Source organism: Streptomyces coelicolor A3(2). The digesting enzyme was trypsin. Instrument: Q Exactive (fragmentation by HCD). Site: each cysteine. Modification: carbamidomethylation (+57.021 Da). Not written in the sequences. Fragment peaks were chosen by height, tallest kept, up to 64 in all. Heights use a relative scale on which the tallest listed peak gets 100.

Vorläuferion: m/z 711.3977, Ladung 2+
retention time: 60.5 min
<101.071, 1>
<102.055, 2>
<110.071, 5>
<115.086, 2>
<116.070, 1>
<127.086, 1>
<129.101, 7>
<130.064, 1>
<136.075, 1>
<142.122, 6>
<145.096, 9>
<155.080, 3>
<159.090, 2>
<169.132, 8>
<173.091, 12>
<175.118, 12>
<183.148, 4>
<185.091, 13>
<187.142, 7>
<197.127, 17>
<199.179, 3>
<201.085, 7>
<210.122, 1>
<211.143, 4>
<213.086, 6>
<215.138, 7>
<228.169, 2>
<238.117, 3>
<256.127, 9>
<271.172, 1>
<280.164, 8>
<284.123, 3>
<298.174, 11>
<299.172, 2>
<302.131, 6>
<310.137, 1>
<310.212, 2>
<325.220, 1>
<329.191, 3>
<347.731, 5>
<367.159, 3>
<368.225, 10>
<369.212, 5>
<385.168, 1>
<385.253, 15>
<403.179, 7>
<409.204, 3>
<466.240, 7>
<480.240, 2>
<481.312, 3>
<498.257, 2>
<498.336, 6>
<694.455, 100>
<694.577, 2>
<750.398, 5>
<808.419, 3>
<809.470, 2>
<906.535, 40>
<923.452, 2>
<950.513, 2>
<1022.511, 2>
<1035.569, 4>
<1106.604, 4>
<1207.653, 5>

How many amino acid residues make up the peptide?
Peptide length = 13 residues.

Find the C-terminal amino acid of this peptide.
R, arginine.

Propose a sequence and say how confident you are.
* ITTAEPDPVLPLR, secure, 99%

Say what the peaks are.
175.118: y1+
385.253: y3+
498.336: y4+
694.455: y6+
347.731: y6++
906.535: y8+
1035.569: y9+
1106.604: y10+
1207.653: y11+
215.138: b2+
271.172: y2-NH3+
368.225: y3-NH3+
481.312: y4-NH3+
197.127: b2-H2O+
298.174: b3-H2O+
369.212: b4-H2O+
498.257: b5-H2O+
187.142: a2+
145.096: int. TA-CO
155.080: int. TA-H2O
173.091: int. TA
183.148: int. LP-CO
185.091: int. PD-CO
201.085: int. AE
211.143: int. LP
213.086: int. PD
284.123: int. TAE-H2O
302.131: int. TAE
310.137: int. PDP
310.212: int. PVL
403.179: int. TTAE
409.204: int. PDPV
102.055: Imm-E

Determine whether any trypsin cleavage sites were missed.
Zero missed sites.